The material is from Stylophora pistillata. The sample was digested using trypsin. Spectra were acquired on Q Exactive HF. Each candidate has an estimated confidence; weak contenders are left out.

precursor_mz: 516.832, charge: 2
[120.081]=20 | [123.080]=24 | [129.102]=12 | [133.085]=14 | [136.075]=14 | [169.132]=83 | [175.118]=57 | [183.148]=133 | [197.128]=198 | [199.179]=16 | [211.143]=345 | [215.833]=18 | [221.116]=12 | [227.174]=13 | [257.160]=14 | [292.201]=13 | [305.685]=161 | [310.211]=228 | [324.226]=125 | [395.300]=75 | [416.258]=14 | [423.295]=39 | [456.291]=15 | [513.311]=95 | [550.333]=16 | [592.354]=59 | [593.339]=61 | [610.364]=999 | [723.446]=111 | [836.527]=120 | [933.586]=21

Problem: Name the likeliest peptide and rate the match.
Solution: VPLIPPGALR
Confidence: near certain
Next best: -

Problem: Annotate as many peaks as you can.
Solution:
169.132 → a2
175.118 → y1
183.148 → int(PL-CO)
197.128 → b2
199.179 → int(LI-CO)
211.143 → int(PL)
227.174 → int(LI)
257.160 → y5++
292.201 → b3-H2O
305.685 → y6++
310.211 → b3
324.226 → int(PLI)
395.300 → a4
416.258 → y4
423.295 → b4
513.311 → y5
593.339 → y6-NH3
610.364 → y6
723.446 → y7
836.527 → y8
933.586 → y9

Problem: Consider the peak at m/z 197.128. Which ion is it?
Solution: Ion: b2. m/z: 197.128. Corresponds to the first 2 residues (VP), charge 1+.

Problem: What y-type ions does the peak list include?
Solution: y1, y4, y5, y6, y7, y8 and y9.

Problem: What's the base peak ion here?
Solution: Identity of m/z 610.364: y6 - the last 6 residues (PPGALR), charge 1+.